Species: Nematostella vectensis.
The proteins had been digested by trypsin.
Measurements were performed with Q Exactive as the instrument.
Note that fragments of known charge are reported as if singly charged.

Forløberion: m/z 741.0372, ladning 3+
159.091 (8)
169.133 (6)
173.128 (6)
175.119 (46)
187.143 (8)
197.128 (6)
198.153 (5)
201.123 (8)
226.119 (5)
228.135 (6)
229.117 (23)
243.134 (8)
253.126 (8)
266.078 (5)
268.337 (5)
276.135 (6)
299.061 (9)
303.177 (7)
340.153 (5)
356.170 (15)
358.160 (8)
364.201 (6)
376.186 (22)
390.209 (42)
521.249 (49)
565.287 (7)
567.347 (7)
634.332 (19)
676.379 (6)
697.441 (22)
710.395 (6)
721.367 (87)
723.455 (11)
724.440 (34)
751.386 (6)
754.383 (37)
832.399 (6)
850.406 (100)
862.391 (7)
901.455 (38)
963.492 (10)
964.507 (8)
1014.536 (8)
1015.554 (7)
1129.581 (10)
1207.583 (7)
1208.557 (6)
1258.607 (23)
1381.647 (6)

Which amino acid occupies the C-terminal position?
Arginine (R)

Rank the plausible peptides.
FHAPSTIFLDELESLMSQR - near certain

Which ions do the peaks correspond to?
| m/z | ion |
|---|---|
| 173.128 | internal SL-28 |
| 175.119 | y1 |
| 201.123 | internal SL |
| 229.117 | internal LD |
| 243.134 | internal EL |
| 303.177 | y2 |
| 340.153 | internal LDE-18 |
| 356.170 | b3 |
| 358.160 | internal LDE |
| 376.186 | internal FLD |
| 390.209 | y3 |
| 521.249 | y4 |
| 565.287 | b10(2+) |
| 634.332 | y5 |
| 721.367 | y6 |
| 754.383 | b7 |
| 832.399 | y7-18 |
| 850.406 | y7 |
| 901.455 | b8 |
| 963.492 | y8 |
| 1014.536 | b9 |
| 1258.607 | b11 |

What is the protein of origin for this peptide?
AAA+ ATPase domain-containing protein (NEMVEDRAFT_v1g120426, A7SJD2), residues 127 to 145.

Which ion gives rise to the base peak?
The identity of the m/z 850.406 peak is y7: the last 7 residues (ESLMSQR), charge 1+.

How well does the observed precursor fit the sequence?
The computed m/z is 741.0368; the error is therefore +0.6 ppm.